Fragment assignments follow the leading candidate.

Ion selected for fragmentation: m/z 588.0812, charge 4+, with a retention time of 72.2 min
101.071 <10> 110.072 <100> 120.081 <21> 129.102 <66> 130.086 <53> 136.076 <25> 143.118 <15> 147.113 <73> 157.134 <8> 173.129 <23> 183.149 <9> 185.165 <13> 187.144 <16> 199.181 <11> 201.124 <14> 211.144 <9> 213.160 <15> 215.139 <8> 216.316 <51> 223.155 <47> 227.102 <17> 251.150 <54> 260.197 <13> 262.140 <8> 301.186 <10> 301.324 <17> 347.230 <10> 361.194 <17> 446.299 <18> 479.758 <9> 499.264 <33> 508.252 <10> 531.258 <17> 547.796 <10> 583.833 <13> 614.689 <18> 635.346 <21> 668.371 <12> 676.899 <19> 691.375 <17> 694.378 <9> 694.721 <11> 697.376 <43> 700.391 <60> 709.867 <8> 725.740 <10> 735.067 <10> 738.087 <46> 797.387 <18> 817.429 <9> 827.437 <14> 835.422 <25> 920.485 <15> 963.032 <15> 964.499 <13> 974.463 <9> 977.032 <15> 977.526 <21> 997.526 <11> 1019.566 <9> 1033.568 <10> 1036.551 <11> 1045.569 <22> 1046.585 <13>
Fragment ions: 147.113 = y1, 260.197 = y2, 347.230 = y3, 446.299 = y4, 676.899 = y12²⁺, 614.689 = y16³⁺, 700.391 = y18³⁺, 738.087 = y19³⁺, 251.150 = b2, 508.252 = b4, 361.194 = b6²⁺, 997.526 = b8, 499.264 = b8²⁺, 547.796 = b9²⁺, 635.346 = b16³⁺, 668.371 = b17³⁺, 1045.569 = b18²⁺, 697.376 = b18³⁺, 735.067 = b19³⁺, 129.102 = y1-H2O, 130.086 = y1-NH3, 215.139 = y4-NH3²⁺, 977.032 = y17-H2O²⁺, 977.526 = y17-NH3²⁺, 817.429 = b7-NH3, 1036.551 = b18-H2O²⁺, 223.155 = a2, 583.833 = precursor-NH3⁴⁺, 173.129 = int(SL-CO), 183.149 = int(PL-CO), 201.124 = int(SL), 211.144 = int(PL), 101.071 = immonium Q, 110.072 = immonium H, 136.076 = immonium Y
Putative peptide: HLQEGRLYPPLNTIRDVSLK
ID confidence: 99%
Chemical formula: C105H173N31O30; Error: -0.3 ppm; Explained intensity: 69%; Backbone bonds with an ion: 10 of 19; Organism: Mus musculus

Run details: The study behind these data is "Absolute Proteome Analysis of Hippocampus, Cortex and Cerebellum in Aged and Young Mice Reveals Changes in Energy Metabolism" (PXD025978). organism=Mus musculus. Experimental condition: strain: C57BL/10J; extract: SDS lysate, MED FASP LysC and trypsin digest. The protease used was trypsin. Recorded with HCD fragmentation (instrument: Q Exactive HF).